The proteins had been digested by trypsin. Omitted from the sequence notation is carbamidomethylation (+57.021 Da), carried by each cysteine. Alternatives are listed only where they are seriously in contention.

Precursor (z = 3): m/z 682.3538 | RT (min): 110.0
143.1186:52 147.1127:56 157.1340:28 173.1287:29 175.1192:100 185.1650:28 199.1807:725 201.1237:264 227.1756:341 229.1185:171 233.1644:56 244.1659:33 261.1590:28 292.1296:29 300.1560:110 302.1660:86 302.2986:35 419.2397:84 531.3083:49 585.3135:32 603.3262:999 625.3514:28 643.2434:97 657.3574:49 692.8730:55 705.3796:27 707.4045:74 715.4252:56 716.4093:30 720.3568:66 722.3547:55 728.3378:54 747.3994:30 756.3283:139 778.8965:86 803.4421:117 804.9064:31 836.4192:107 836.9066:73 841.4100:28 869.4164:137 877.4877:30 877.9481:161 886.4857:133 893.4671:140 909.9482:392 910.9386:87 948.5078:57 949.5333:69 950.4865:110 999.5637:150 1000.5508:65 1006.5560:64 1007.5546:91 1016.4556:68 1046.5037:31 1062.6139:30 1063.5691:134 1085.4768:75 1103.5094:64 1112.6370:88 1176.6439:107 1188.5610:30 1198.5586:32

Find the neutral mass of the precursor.
2044.040 Da = 3 × (m/z − 1.00728).

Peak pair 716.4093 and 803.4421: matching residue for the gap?
Spacing 87.0328 -> serine (S), residue mass 87.0320.

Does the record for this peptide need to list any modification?
Yes. What should be reported: oxidation on M11.

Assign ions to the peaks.
175.12 y1+, 419.24 y3+, 603.33 y5+, 302.17 y5++, 716.41 y6+, 803.44 y7+, 950.49 y8+, 1063.57 y9+, 1176.64 y10+, 657.36 y11++, 692.87 y12++, 778.90 y14++, 836.42 y15++, 909.95 y16++, 227.18 b2+, 869.42 b8+, 585.31 y5-H2O+, 999.56 y9-CH4SO+, 877.95 y16-CH4SO++, 804.91 b15-H2O++, 199.18 a2+, 173.13 SI-CO internal, 201.12 SI internal, 233.16 LF-CO internal, 261.16 LF internal

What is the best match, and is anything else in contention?
LLFDGDAHLLM(ox)SIPSPFR, 0.99

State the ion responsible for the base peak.
m/z 603.3262 corresponds to y5+, i.e. the last 5 residues (PSPFR), charge 1+.

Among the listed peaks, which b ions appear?
b2 and b8.

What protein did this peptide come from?
IgGFc-binding protein (FCGBP, Q9Y6R7, Homo sapiens), residues 4962 to 4979.